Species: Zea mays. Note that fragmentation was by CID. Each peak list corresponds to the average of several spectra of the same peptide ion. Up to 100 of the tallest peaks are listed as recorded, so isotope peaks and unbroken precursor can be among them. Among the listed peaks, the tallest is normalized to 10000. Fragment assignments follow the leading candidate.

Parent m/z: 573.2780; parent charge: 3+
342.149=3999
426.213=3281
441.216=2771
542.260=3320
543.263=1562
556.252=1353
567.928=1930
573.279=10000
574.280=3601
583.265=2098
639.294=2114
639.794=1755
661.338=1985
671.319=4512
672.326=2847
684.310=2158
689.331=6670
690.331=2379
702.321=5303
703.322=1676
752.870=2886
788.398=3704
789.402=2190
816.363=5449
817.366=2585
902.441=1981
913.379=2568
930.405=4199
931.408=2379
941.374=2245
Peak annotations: 426.213 is y3 +NHR; 702.321 is y5 +EF; 816.363 is y6 +N; 930.405 is y7 +N; 639.294 is y10^2+ +TFV; 342.149 is b3 +GFH; 441.216 is b4 +V; 542.260 is b5 +T; 689.331 is b6 +F; 788.398 is b7 +V; 902.441 is b8 +N; 556.252 is y4-17; 684.310 is y5-18; 913.379 is y7-17; 671.319 is b6-18; 661.338 is a6; 543.263 is b5 M+1; 639.794 is y10^2+ M+1; 672.326 is b6-18 M+1; 690.331 is b6 M+1; 703.322 is y5 M+1; 789.402 is b7 M+1; 817.366 is y6 M+1; 931.408 is y7 M+1
Interpretation: GFHVTFVNNEFNHR, probability 99%